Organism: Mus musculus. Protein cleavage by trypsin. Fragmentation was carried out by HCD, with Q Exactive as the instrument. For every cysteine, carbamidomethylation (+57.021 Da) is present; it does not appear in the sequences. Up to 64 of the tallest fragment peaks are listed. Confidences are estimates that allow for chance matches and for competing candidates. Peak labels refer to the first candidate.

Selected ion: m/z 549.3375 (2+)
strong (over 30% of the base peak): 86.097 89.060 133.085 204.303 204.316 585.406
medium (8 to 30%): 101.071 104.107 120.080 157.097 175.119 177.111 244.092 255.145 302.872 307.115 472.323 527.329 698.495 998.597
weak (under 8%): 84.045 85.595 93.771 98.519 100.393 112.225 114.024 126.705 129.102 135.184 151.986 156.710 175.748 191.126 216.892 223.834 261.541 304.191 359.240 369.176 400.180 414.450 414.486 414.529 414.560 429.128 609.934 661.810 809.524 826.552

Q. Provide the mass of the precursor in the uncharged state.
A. Neutral mass = 2 × (m/z − 1.00728) = 1096.660 Da.

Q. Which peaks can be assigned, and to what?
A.
175.12 → y1
359.24 → y3
472.32 → y4
585.41 → y5
698.50 → y6
826.55 → y7
998.60 → y9
157.10 → b2
400.18 → b4
809.52 → y7-NH3
129.10 → a2
84.05 → immonium Q-NH3
86.10 → immonium L/I
101.07 → immonium Q

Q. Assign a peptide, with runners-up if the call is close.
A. VGDQILLAIR (99%)